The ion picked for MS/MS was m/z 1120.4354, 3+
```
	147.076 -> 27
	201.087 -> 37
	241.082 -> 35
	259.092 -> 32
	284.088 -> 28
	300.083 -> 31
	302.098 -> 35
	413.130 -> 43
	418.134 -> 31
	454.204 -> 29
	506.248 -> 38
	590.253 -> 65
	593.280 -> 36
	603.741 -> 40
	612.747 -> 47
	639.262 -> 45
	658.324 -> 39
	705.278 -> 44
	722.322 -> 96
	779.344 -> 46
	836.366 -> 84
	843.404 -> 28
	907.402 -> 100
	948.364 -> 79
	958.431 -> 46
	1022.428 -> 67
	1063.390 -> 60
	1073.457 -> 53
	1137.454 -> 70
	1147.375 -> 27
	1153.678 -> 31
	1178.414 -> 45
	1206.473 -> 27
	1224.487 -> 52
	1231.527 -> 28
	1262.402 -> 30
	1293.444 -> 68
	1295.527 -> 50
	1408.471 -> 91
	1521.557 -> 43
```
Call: [TMT6plex]-M[Oxidation]ESEGGADDSAEEGDLLDDDDNEDRGDDQ
Conf.: 98%
Other possibilities: none
Elemental formula: C125[13C]4H196N35[15N]O67S | Theoretical neutral mass: 3358.2862 Da | Backbone bonds with an ion: 19 of 28 | Stretches of unproven order: M1-E2, E12-L16, N22-E23, R25-D28
Ion assignments: 907.402 (b7), 722.322 (b4), 1408.471 (y12), 836.366 (b6), 948.364 (y8), 1137.454 (b9), 1293.444 (y11), 1022.428 (b8), 590.253 (y5), 1063.390 (y9), 1073.457 (b9-CH4SO), 1224.487 (b10), 1295.527 (b11), 958.431 (b8-CH4SO), 779.344 (b5), 1178.414 (y10), 705.278 (y6), 1521.557 (y13), 658.324 (b4-CH4SO), 506.248 (b2), 201.087 (int. AE), 593.280 (b3), 241.082 (int. EE-H2O), 302.098 (int. ADD), 259.092 (int. EE), 1231.527 (b11-CH4SO), 843.404 (b7-CH4SO), 147.076 (y1), 1206.473 (b10-H2O)

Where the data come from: The sample material stems from Homo sapiens. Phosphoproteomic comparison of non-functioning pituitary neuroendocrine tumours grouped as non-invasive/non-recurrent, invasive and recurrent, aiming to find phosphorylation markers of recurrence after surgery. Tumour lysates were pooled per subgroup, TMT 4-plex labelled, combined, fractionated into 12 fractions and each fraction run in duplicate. Conditions of this sample: material: pituitary tumour tissue; clinical group: non-functioning pituitary tumour; extract: TiO2 phosphopeptide enrichment; tmt channels: non-invasive/non-recurrent (126), invasive (127, 129), recurrent (130); fraction: bRPLC fraction 9. The digesting enzyme was trypsin. Precursors were fragmented using HCD; instrument: LTQ Orbitrap.